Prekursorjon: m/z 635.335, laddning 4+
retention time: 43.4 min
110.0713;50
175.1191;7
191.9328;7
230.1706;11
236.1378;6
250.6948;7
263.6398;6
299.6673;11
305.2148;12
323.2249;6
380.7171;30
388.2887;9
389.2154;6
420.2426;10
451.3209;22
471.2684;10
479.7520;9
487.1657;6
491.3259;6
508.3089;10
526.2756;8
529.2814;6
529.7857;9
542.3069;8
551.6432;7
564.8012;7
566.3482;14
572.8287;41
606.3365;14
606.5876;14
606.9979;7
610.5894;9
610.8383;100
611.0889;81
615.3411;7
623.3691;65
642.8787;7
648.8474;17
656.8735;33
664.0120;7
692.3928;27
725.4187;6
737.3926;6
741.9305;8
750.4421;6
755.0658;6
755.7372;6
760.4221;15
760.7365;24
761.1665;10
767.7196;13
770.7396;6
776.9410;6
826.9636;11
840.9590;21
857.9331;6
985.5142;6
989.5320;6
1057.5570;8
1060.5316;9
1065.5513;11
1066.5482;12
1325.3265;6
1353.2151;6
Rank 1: [TMTpro]-DK[TMTpro]YEPAAVS[Phospho]EHGDK[TMTpro]
Estimated confidence: very strong, 99%
Modifications: a TMTpro tag on the N-terminus, a TMTpro tag on K2, phosphorylation on S9 and a TMTpro tag on K14
Elemental formula: C90[13C]21H176N21[15N]6O37P
Calculated monoisotopic mass: 2537.2985 Da
Explained intensity: 64%
Bond coverage: 10 of 13
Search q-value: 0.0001
Protein match: Sodium/potassium-transporting ATPase subunit alpha-1 (Atp1a1, Q8VDN2)
Taxon: Mus musculus
Observed mass: 2537.311 Da
Order not fixed by the main ion series: K2-Y3, P5-A6, S9-E10
Labelled peaks:
mz,ion
110.0713,Imm-H
305.2148,whole tag
380.7171,y4++
420.2426,b1+
451.3209,y1+
479.7520,y6-H3PO4++
508.3089,b3++
529.2814,y7-H3PO4++
564.8012,y8-H3PO4++
566.3482,y2+
572.8287,b4++
606.3365,y3-NH3+
610.8383,prec-H3PO4++++
611.0889,prec-H3PO4++++ isotope
623.3691,y3+
648.8474,y10-H3PO4++
656.8735,b6++
692.3928,b7++
725.4187,int. K[TMTpro]YE
741.9305,b8++
760.4221,y4+
840.9590,b10-H3PO4++
1057.5570,y7-H3PO4+

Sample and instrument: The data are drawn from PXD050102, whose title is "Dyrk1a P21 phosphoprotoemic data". This one is from Mus musculus. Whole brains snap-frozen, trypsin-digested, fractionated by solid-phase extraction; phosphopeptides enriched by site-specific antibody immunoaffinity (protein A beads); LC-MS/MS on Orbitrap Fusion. Recorded for this sample: material: whole brain; time: postnatal day 21; extract: phosphopeptide immunoaffinity enrichment. Proteolysis was carried out with trypsin. Spectra were acquired by HCD fragmentation; the instrument was Orbitrap Fusion.